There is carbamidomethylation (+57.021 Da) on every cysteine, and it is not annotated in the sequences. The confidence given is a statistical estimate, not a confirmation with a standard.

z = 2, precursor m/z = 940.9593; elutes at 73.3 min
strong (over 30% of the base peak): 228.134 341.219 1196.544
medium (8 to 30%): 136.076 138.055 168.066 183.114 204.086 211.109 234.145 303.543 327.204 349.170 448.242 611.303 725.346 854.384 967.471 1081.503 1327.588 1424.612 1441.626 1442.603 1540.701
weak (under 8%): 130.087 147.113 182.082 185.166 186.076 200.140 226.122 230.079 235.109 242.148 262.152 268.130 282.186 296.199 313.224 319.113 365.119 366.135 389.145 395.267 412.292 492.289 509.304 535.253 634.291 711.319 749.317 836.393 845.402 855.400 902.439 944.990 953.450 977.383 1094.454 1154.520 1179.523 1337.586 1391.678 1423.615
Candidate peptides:
- LNLVNMN[+0.9840]NIENYVDSK, 90%
- LNLVNMNN[+0.9840]IENYVDSK, 5%
The fragments leave the site open.
Mods: deamidation on N7
Molecular formula: C80H129N21O29S
Theoretical neutral mass: 1879.8986 Da
Share of listed intensity explained: 68%
Bonds covered: 14 of 15
Source protein: Fibroleukin (FGL2, Q14314)
Location: 161-176
Neutral mass: 1879.904 Da
What each peak is (best match): 130.09 -> y1-NH3, 136.08 -> Y immonium, 147.11 -> y1, 200.14 -> a2, 211.11 -> b2-NH3, 228.13 -> b2, 230.08 -> internal N[+0.9840]N, 234.15 -> y2, 313.22 -> a3, 327.20 -> internal NLV, 341.22 -> b3, 349.17 -> y3, 448.24 -> y4, 611.30 -> y5, 725.35 -> y6, 854.38 -> y7, 967.47 -> y8, 1081.50 -> y9, 1179.52 -> y10-NH3, 1196.54 -> y10, 1327.59 -> y11, 1423.62 -> y12-H2O, 1424.61 -> y12-NH3, 1441.63 -> y12, 1540.70 -> y13

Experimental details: The biological source of the sample is Homo sapiens. Conditions of this sample: material: aortic valve leaflet; extract: 4 M guanidine hydrochloride extract (core matrisome), deglycosylated. Digested with trypsin. Data were collected with HCD fragmentation on Q Exactive HF.